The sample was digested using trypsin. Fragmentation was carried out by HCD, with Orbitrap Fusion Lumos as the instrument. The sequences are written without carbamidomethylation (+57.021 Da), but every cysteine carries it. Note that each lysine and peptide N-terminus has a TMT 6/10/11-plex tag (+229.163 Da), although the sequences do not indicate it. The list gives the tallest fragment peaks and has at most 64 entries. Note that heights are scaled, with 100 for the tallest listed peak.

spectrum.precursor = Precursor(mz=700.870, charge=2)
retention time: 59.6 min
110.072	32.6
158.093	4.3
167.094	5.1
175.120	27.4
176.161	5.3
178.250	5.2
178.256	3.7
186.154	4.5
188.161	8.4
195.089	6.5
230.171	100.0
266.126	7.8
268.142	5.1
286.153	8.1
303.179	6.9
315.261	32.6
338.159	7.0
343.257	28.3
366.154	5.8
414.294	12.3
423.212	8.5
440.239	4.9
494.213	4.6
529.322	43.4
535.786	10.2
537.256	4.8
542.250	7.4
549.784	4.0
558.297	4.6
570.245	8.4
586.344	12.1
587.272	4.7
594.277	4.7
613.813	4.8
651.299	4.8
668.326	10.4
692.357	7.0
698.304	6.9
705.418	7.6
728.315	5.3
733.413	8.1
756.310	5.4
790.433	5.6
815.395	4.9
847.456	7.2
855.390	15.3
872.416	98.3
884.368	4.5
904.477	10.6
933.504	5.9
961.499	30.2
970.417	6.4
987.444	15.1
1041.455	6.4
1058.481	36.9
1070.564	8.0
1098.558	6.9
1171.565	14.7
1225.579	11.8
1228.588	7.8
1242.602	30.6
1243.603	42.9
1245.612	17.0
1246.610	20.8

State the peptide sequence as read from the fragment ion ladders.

With a charge of 2+, the precursor at m/z 700.870 amounts to 1399.725 Da as a neutral molecule.

The y ions, taken from the C-terminus, build up from water plus a proton (19.018):
y1 175.120: +156.102 = R
y2 303.179: +128.059 = Q
y3 440.239: +137.060 = H
y? 668.326: +228.087 = a mass that would fit M + P, or N + N
y? 815.395: +147.069 = F
y? 872.416: +57.021 = G
y? 987.444: +115.028 = D
y? 1058.481: +71.037 = A
The whole peptide (MH+) lies 342.25 above the last y ion, matching L/I with the terminal +229.16

Here is the b series, read from the N-terminus and starting from a proton (1.007):
b1 343.257: +342.250 = L/I with the terminal +229.16
b2 414.294: +71.037 = A
b3 529.322: +115.028 = D
b4 586.344: +57.022 = G
b5 733.413: +147.069 = F
b6 790.433: +57.020 = G
b7 847.456: +57.023 = G
b8 904.477: +57.021 = G
b9 961.499: +57.022 = G
b10 1098.558: +137.059 = H
What remains between the final b ion and the whole peptide (MH+, less water)? 284.16 = a mass that would fit Q + R

So the match is IADGFGGGGHQR, and its mass works out to 1399.716 Da. The masses do not tell L from I, so that choice is not read from the ladders.

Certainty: 0.99
Identified fragments: [(110.072, "imm H"), (158.093, "y1-NH3"), (167.094, "GH-CO internal"), (175.120, "y1"), (195.089, "GH internal"), (230.171, "intact tag"), (266.126, "HQ internal"), (286.153, "y2-NH3"), (303.179, "y2"), (315.261, "a1"), (343.257, "b1"), (414.294, "b2"), (423.212, "y3-NH3"), (440.239, "y3"), (529.322, "b3"), (537.256, "y5-NH3"), (549.784, "b10(2+)"), (586.344, "b4"), (594.277, "y6-NH3"), (613.813, "b11(2+)"), (651.299, "y7-NH3"), (668.326, "y7"), (692.357, "prec-NH3(2+)"), (705.418, "a5"), (733.413, "b5"), (790.433, "b6"), (815.395, "y8"), (847.456, "b7"), (855.390, "y9-NH3"), (872.416, "y9"), (904.477, "b8"), (933.504, "a9"), (961.499, "b9"), (970.417, "y10-NH3"), (987.444, "y10"), (1041.455, "y11-NH3"), (1058.481, "y11"), (1070.564, "a10"), (1098.558, "b10")]